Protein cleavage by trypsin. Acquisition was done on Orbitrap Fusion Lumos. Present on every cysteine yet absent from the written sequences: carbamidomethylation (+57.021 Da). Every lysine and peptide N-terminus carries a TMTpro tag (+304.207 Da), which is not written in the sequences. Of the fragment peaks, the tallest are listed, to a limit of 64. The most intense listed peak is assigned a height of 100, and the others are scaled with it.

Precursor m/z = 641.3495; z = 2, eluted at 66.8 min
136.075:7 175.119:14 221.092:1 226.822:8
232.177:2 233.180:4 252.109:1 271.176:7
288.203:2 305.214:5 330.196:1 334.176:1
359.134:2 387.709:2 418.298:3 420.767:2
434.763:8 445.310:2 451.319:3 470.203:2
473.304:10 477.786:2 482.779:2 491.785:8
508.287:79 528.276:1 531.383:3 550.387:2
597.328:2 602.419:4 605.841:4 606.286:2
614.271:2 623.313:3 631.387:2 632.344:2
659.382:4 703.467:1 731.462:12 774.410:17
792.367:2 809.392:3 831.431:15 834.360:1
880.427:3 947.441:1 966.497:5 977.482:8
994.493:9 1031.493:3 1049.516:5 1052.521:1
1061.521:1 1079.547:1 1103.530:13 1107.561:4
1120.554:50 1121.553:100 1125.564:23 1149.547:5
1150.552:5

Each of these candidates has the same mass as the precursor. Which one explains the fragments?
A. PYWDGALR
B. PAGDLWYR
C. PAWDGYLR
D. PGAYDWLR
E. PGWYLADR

Choice C (PAWDGYLR). Looking at matched b and y ions, we get 5 for A, 5 for B, 11 for C, 5 for D and 3 for E.

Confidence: confident
Peaks accounted for: y1 at 175.119, y2 at 288.203, y4 at 508.287, y5 at 623.313, y6 at 809.392, y7 at 880.427, b2 at 473.304, b3 at 659.382, b4 at 774.410, b5 at 831.431, b6 at 994.493, y2-NH3 at 271.176, y5-NH3 at 606.286, y6-NH3 at 792.367, a2 at 445.310, a3 at 631.387, a6 at 966.497, p-H2O++ at 632.344, internal GYL at 334.176, internal WDG at 359.134, imm. Y at 136.075, whole tag at 305.214